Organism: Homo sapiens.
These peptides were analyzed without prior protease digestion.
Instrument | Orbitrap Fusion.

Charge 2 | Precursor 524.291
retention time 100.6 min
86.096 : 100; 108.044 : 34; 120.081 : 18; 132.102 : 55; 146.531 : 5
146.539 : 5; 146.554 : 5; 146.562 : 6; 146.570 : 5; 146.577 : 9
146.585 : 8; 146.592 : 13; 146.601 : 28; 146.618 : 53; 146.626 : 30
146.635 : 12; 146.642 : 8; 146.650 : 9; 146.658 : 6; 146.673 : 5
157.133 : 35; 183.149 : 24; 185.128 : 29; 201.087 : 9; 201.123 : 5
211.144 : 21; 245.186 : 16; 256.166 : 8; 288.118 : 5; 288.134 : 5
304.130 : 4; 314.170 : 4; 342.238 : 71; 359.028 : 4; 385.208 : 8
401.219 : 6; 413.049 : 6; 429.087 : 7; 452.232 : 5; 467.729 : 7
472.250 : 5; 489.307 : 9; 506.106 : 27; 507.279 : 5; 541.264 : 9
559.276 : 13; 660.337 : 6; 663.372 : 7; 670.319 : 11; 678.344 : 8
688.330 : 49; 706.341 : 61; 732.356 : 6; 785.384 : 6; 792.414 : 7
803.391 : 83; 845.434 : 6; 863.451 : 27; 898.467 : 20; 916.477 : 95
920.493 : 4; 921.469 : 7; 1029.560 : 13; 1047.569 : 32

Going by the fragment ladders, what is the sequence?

The precursor ion (m/z 524.291, charge 2+) has a neutral mass of 1046.567 Da.

y ladder, read from the C-terminal end, beginning with water plus a proton (19.018):
y1 132.102: +113.084 = L/I
y2 245.186: +113.084 = L/I
y3 342.238: +97.052 = P
y4 489.307: +147.069 = F
y6 663.372: +174.065 = tentatively A + C, or S + S, order unknown
y7 792.414: +129.042 = E
y8 863.451: +71.037 = A
Mass difference, last y ion to MH+: 184.12 = tentatively A + L/I, order unknown

b series from the N-terminal end, starting value H+ (1.007):
b2 185.128: +184.121 = tentatively A + L/I, order unknown
b3 256.166: +71.038 = A
b4 385.208: +129.042 = E
b6 559.276: +174.068 = maybe S + S
b7 706.341: +147.065 = F
b8 803.391: +97.050 = P
b9 916.477: +113.086 = L/I
Beyond the last b ion, up to the whole peptide (MH+, less water): 113.09 = L/I

That gives <184.121>AE<174.068>FPLL; these steps do not settle the rest. L is written for L/I.

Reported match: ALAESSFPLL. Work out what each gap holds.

184.121: AL, 184.121 by calculation
174.068: SS, 174.064 by calculation
Total: 1046.565 Da calculated, 1046.567 Da from the precursor.

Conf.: very high, 99%
Ion assignments: 86.10 imm L/I, 120.08 imm F, 132.10 y1, 157.13 a2, 183.15 internal-PL-CO, 185.13 b2, 201.09 internal-AE, 211.14 internal-PL, 245.19 y2, 256.17 b3, 288.12 internal-AES, 314.17 internal-LAE, 342.24 y3, 385.21 b4, 489.31 y4, 541.26 b6-H2O, 559.28 b6, 663.37 y6, 678.34 a7, 688.33 b7-H2O, 706.34 b7, 785.38 b8-H2O, 792.41 y7, 803.39 b8, 845.43 y8-H2O, 863.45 y8, 898.47 b9-H2O, 916.48 b9, 1047.57 parent